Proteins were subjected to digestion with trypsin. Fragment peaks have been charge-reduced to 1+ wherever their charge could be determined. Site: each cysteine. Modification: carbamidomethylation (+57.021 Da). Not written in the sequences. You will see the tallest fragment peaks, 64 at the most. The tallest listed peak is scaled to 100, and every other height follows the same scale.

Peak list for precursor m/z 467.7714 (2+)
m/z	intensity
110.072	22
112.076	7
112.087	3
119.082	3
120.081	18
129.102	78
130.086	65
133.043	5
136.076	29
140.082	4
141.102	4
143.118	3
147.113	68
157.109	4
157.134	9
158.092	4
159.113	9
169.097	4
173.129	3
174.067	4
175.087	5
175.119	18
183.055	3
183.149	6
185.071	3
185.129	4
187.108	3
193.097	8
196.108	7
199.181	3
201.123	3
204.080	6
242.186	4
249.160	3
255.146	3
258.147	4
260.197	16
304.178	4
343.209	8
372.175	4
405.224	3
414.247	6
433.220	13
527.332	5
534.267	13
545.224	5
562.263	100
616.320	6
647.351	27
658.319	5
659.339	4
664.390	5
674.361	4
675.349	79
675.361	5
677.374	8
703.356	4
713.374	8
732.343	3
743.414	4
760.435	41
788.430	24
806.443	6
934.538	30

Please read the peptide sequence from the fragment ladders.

The neutral mass is 933.528 Da for the 2+ precursor at m/z 467.7714.

b series, read from the N-terminus, beginning at a proton (1.007):
b2 304.178: +303.171 = a mass that would fit F + R
b3 433.220: +129.042 = E
b4 562.263: +129.043 = E
b5 675.349: +113.086 = L/I
b6 788.430: +113.081 = L/I
Remaining mass between the last b ion and MH+ - H2O: 128.09 = K

Combined: <gap 303.171>EELLK. These steps give only the mass of each gap. L stands for leucine or isoleucine, which have the same mass.

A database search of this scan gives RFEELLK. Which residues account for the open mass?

- RF: calculated 303.170, observed 303.171
Total: 933.528 Da calculated, 933.528 Da from the precursor.

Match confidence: 0.98
Peak annotations: 147.11 -> y1; 260.20 -> y2; 304.18 -> b2; 433.22 -> b3; 562.26 -> b4; 675.35 -> b5; 788.43 -> b6; 129.10 -> y1-H2O; 130.09 -> y1-NH3; 242.19 -> y2-H2O; 658.32 -> b5-NH3; 405.22 -> a3; 534.27 -> a4; 647.35 -> a5; 760.44 -> a6; 934.54 -> p; 372.18 -> internal EEL; 112.09 -> Imm-R-NH3; 120.08 -> Imm-F